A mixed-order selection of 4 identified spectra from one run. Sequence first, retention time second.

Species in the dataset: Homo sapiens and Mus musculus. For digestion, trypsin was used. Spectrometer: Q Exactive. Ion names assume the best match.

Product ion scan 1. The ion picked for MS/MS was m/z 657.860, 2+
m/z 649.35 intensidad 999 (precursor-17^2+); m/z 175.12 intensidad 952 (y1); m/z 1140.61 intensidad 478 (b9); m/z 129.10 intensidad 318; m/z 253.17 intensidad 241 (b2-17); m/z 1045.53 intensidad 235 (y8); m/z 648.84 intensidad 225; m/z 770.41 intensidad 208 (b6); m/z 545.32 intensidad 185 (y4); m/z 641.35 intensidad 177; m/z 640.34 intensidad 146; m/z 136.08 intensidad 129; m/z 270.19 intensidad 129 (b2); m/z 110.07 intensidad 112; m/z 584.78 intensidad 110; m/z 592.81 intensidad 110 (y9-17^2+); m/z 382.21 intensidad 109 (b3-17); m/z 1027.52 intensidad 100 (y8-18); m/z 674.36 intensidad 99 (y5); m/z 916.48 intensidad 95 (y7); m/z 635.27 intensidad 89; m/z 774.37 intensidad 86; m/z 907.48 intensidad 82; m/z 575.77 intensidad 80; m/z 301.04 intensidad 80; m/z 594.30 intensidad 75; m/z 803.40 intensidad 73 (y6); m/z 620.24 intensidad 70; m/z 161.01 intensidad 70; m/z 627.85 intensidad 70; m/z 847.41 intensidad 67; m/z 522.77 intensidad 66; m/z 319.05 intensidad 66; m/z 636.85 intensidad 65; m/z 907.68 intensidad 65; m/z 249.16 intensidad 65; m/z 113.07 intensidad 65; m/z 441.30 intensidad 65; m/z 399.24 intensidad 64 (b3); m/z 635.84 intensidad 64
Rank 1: LREIEENQKR (prob. 0.99)
Recorded at 25.3 min

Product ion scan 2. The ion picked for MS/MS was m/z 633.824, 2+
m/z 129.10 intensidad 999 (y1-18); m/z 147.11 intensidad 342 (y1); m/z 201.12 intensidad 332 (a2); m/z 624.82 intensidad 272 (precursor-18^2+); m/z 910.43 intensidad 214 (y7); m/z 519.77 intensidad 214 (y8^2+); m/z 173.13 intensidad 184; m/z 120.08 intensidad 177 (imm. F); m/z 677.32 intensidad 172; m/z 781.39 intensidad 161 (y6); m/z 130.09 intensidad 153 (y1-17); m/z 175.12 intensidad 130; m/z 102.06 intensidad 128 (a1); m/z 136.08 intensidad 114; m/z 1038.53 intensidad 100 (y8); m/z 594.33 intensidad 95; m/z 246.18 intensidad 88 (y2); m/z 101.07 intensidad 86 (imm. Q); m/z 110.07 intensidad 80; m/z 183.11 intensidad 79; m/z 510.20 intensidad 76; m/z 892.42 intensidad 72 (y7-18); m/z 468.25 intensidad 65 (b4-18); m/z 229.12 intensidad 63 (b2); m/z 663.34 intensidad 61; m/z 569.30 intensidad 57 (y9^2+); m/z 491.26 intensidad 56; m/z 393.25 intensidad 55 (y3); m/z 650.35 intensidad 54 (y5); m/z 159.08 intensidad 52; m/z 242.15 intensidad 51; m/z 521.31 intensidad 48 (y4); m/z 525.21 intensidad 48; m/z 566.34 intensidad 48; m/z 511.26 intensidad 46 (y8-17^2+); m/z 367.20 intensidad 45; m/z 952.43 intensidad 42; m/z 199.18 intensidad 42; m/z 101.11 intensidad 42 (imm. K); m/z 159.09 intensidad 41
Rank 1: EVKEMEQFVK (prob. 0.99)
Recorded at 65.8 min

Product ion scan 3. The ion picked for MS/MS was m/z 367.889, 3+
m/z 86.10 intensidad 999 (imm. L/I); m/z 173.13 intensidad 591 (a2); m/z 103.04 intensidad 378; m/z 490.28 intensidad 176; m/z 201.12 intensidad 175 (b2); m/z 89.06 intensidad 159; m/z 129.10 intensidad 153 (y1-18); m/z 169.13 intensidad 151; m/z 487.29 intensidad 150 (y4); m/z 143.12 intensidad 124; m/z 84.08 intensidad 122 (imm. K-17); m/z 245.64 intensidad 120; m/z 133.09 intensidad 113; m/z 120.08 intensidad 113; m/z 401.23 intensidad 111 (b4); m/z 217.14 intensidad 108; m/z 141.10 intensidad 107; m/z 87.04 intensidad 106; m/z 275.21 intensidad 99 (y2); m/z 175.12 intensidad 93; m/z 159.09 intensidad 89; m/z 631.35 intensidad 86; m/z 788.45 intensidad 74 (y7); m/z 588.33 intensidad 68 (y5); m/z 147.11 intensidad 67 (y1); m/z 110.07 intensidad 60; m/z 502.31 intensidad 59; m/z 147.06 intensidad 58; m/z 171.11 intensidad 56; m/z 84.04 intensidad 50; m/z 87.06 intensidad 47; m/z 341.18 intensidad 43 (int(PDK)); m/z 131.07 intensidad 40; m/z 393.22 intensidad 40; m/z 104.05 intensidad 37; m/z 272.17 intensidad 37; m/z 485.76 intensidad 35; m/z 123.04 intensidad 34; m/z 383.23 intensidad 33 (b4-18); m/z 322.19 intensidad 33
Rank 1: SLLSLTPDKK (prob. 0.99)
Recorded at 67.2 min

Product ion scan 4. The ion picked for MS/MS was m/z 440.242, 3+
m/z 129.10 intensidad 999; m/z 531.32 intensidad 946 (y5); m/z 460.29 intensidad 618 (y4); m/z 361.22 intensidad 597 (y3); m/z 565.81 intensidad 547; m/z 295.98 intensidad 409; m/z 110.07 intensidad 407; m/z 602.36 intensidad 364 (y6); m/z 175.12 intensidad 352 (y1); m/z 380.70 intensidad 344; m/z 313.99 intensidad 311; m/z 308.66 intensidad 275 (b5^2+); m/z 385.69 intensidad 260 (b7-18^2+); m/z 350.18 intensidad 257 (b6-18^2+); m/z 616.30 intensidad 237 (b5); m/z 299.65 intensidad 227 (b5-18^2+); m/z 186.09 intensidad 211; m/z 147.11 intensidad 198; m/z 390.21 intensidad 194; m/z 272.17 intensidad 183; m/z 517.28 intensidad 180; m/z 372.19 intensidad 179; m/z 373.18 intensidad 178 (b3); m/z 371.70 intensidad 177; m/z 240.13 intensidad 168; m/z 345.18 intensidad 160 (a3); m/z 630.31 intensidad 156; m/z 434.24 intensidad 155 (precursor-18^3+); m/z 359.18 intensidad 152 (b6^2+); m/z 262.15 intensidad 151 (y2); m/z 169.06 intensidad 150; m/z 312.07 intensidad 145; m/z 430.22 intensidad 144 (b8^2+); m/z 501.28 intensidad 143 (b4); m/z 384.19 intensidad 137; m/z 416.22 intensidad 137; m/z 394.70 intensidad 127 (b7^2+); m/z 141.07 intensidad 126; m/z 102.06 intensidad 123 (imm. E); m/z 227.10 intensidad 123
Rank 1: RSEKDTAAVVSR (prob. 0.99)
Recorded at 24.9 min